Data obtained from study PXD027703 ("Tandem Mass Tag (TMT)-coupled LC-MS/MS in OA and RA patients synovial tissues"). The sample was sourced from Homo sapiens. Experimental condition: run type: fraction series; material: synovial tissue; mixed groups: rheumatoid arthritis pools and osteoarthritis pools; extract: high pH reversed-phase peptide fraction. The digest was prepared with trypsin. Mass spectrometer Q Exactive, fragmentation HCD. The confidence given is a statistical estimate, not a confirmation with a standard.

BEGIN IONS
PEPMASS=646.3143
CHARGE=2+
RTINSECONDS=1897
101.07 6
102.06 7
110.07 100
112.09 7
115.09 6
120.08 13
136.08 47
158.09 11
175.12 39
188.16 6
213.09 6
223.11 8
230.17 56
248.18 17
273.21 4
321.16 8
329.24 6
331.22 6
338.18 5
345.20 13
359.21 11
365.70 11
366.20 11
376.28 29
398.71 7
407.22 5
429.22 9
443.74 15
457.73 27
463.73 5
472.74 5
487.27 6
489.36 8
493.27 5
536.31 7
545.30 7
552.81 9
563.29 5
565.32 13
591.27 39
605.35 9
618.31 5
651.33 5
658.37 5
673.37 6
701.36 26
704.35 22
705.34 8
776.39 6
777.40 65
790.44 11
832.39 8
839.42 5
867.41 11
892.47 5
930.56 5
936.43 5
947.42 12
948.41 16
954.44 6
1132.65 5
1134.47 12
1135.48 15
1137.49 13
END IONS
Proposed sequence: [+229.1629]-DMDLYSYR
How sure: 0.99
Modifications: a TMT 6/10/11-plex tag on the N-terminus
Molecular formula: C54[13C]4H87N12[15N]O18S
Calculated mass: 1290.6117 Da
Precursor error: +1.8 ppm
Share of listed intensity explained: 35%
Cleavages seen: 6 of 7
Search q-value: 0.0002
Protein match: Methylmalonate-semialdehyde/malonate-semialdehyde dehydrogenase [acylating], mitochondrial (ALDH6A1, Q02252)
Taxon: Homo sapiens
Order not shown by the fragments: M2-D3
Ions assigned:
- 112.09: immonium R-17
- 136.08: immonium Y
- 158.09: y1-17
- 175.12: y1
- 230.17: intact tag
- 321.16: y2-17
- 338.18: y2
- 345.20: b1
- 591.27: b3
- 701.36: y5
- 704.35: b4
- 839.42: a5
- 867.41: b5
- 936.43: b6-18
- 947.42: y7
- 954.44: b6